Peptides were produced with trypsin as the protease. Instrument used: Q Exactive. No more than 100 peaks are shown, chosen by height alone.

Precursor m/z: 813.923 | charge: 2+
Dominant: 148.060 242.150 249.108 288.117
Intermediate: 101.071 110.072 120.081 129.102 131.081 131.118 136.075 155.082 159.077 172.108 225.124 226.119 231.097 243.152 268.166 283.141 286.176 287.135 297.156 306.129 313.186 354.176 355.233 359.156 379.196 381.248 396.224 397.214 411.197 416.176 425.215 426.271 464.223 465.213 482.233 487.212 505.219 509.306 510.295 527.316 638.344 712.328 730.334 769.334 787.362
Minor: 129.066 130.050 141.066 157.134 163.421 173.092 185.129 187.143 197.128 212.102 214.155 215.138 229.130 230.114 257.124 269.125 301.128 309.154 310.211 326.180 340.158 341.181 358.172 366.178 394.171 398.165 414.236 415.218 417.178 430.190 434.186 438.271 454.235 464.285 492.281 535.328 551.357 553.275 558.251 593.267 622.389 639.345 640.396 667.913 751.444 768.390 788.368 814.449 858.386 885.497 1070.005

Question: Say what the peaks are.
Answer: y(1) (148.060); y(2) (249.108); y(3) (306.129); y(5) (434.186); y(6) (505.219); y(9) (730.334); y(10) (787.362); y(11) (858.386); b(2) (242.150); b(3) (355.233); b(4) (426.271); b(5) (527.316); b(6) (640.396); y(1)-H2O (130.050); y(2)-H2O (231.097); y(3)-H2O (288.117); y(4)-H2O (359.156); y(5)-H2O (416.176); y(6)-H2O (487.212); y(7)-H2O (558.251); y(9)-H2O (712.328); y(10)-H2O (769.334); b(2)-NH3 (225.124); b(5)-H2O (509.306); b(5)-NH3 (510.295); b(6)-H2O (622.389); b(7)-H2O (751.444); a(2) (214.155); int(AG) (129.066); int(GT-CO) (131.081); int(GT-H2O) (141.066); int(GP) (155.082); int(LA-CO) (157.134); int(GT) (159.077); int(AT) (173.092); int(LA) (185.129); int(TL-CO) (187.143); int(TL-H2O) (197.128); int(GPG) (212.102); int(TL) (215.138); int(AGP) (226.119); int(AGT) (230.114); int(GAAG) (257.124); int(LAT-H2O) (268.166); int(AGPG) (283.141); int(LAT) (286.176); int(GAGT) (287.135); int(PGAA) (297.156); int(QLA) (313.186); int(PGAAG) (354.176); int(QLAT) (414.236); int(ATLE) (415.218); int(PGAAGA) (425.215); imm Q (101.071); b(2) 13C (243.152); y(5)-H2O 13C (417.178); y(10) 13C (788.368)

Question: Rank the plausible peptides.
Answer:
  LQLATLEAGPGAAGAGTE - 0.99